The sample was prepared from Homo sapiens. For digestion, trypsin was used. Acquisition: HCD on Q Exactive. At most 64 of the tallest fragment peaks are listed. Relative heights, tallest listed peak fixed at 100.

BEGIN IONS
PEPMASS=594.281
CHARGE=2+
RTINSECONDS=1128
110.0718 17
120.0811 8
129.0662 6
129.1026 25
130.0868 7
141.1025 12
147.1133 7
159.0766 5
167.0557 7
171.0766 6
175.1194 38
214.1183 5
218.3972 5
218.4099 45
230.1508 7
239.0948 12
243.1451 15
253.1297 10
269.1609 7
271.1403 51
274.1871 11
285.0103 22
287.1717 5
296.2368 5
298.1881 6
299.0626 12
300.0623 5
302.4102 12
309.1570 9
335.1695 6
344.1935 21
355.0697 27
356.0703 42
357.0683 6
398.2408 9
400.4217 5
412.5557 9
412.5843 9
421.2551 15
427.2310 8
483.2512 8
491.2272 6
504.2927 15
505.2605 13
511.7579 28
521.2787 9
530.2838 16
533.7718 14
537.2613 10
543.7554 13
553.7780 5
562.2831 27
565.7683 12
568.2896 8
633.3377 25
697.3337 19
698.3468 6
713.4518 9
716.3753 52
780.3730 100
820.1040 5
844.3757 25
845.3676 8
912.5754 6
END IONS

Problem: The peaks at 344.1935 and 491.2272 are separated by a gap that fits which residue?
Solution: Measured gap 147.0337 versus residue mass 147.0354: a match to methionine (M) with oxidation.

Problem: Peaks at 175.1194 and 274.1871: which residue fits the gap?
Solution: For a gap of 99.0677, the match is valine (V), with residue mass 99.0684.

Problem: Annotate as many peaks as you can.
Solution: y1 at 175.1194; y2 at 274.1871; y3 at 421.2551; y4 at 568.2896; y5 at 697.3337; y6 at 844.3757; y7++ at 543.7554; b2 at 344.1935; b3 at 491.2272; y4-CH4SO at 504.2927; y5-CH4SO at 633.3377; y6-CH4SO at 780.3730; y7-CH4SO++ at 511.7579; b3-CH4SO at 427.2310; prec-CH4SO++ at 562.2831; imm F at 120.0811

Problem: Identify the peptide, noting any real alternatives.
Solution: TK(gg)M(ox)EM(ox)FVR 99%

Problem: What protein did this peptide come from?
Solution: Transmembrane protein with metallophosphoesterase domain (TMPPE, Q6ZT21), residues 224 to 231.